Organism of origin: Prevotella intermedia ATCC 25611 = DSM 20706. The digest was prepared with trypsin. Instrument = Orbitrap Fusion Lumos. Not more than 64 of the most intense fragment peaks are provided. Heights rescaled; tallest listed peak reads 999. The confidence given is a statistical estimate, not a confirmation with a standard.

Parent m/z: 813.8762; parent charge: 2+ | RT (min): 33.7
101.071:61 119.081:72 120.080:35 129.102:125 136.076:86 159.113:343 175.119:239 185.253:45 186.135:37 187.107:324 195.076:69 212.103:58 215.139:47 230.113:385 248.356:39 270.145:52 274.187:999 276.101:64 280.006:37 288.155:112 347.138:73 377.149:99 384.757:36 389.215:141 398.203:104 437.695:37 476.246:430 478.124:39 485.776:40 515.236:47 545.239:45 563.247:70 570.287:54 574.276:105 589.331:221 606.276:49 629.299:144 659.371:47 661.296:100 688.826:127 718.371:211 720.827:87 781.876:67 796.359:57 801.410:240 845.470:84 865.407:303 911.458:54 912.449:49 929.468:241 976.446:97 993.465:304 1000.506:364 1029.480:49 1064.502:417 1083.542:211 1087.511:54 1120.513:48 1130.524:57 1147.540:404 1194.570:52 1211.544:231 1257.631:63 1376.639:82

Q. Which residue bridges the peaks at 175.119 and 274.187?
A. Gap: 99.068 | Match: valine (V) | Residue mass: 99.068

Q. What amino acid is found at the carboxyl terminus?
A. R, that is, arginine.

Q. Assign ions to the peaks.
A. 175.12 (y1), 274.19 (y2), 389.22 (y3), 476.25 (y4), 589.33 (y5), 718.37 (y6), 865.41 (y7), 993.47 (y8), 1064.50 (y9), 1211.54 (y10), 606.28 (y10(2+)), 720.83 (y12(2+)), 187.11 (b2), 288.16 (b3), 563.25 (b5), 801.41 (y7-CH4SO), 929.47 (y8-CH4SO), 976.45 (y8-NH3), 1000.51 (y9-CH4SO), 1147.54 (y10-CH4SO), 574.28 (y10-CH4SO(2+)), 661.30 (y11-H2O(2+)), 1376.64 (y12-CH4SO), 688.83 (y12-CH4SO(2+)), 270.15 (b3-H2O), 398.20 (b4-H2O), 545.24 (b5-H2O), 570.29 (b6-CH4SO), 1087.51 (b10-CH4SO), 159.11 (a2), 781.88 (parent-CH4SO(2+)), 212.10 (internal TQ-H2O), 230.11 (internal TQ), 276.10 (internal QM(ox)), 347.14 (internal QM(ox)A), 377.15 (internal TQM(ox)), 101.07 (Q immonium)

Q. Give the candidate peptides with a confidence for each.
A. SVTQM(ox)AQM(ox)ELSDVR (confidence 99%)

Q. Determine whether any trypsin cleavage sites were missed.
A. It has none.

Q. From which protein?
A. Alkaline protease (CTI16_10840, A0AAJ3RIJ9), residues 395 to 408; the same sequence is also encoded elsewhere (other genes: 12).

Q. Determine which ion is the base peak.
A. Ion: y2. m/z: 274.187. Corresponds to the last 2 residues (VR), charge 1+.